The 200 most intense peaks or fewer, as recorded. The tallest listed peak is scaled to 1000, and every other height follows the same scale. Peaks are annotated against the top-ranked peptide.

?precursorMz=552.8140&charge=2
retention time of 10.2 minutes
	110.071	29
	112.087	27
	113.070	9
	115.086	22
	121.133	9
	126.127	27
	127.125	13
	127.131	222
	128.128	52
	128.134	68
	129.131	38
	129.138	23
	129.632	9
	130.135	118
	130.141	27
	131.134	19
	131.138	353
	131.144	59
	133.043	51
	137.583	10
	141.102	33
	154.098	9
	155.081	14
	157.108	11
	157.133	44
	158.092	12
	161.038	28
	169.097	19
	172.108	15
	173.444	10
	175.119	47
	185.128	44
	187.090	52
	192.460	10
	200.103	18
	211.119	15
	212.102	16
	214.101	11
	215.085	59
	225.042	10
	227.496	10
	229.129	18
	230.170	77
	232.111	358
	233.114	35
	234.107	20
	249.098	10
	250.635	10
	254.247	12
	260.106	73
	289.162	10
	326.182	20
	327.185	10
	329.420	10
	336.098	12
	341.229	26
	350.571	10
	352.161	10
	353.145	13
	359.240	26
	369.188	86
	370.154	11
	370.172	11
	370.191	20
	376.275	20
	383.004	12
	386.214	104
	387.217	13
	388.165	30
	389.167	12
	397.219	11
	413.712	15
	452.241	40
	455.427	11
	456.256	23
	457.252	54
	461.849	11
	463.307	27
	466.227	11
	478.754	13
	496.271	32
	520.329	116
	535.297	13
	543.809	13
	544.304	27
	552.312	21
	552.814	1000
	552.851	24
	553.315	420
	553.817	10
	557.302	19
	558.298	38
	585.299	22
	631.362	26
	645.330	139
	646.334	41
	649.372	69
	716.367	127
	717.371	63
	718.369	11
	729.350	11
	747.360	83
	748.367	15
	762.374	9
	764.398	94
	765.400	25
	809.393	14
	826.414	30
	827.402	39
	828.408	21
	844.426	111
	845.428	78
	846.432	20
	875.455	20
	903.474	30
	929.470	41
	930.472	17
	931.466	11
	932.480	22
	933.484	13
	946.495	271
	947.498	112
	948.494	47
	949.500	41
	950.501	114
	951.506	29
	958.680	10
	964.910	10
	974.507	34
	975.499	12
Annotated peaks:
* 376.275 = y1
* 463.307 = y2
* 520.329 = y3
* 649.372 = y4
* 764.398 = y5
* 496.271 = y7^2+
* 185.128 = b2
* 341.229 = b3
* 456.256 = b4
* 585.299 = b5
* 729.350 = b7
* 631.362 = y4-H2O
* 903.474 = y6-NH3
* 452.241 = y6-NH3^2+
* 974.507 = y7-NH3
* 157.133 = a2
* 557.302 = a5
* 543.809 = precursor-H2O^2+
* 544.304 = precursor-NH3^2+
* 552.814 = precursor^2+
* 112.087 = R-NH3 immonium
* 230.170 = intact tag
* 126.127 = tag reporter
* 127.125 = tag reporter
* 127.131 = tag reporter
* 128.128 = tag reporter
* 128.134 = tag reporter
* 129.131 = tag reporter
* 129.138 = tag reporter
* 130.135 = tag reporter
* 130.141 = tag reporter
* 131.134 = tag reporter
* 131.138 = tag reporter
* 131.144 = tag reporter
* 553.315 = precursor^2+ M+1
* 553.817 = precursor^2+ M+2
* 765.400 = y5 M+1
Candidate sequences: {"IARDEGSK[TMT6plex]": 0.99}
Modifications: a TMT 6/10/11-plex tag on K8; Monoisotopic mass: 1103.6138 Da; Error: -0.3 ppm; Intensity explained: 50%; Bond coverage: 7 of 7; Species: Mus musculus; Measured neutral mass: 1103.613 Da; Stretches of unproven order: none

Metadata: The biological material was derived from Mus musculus. The sample: strain: C57BL/6N; sex: male and female mixed in TMT set. Peptides were generated by digestion with trypsin. MS instrument: Orbitrap Exploris 240 | fragmentation: HCD.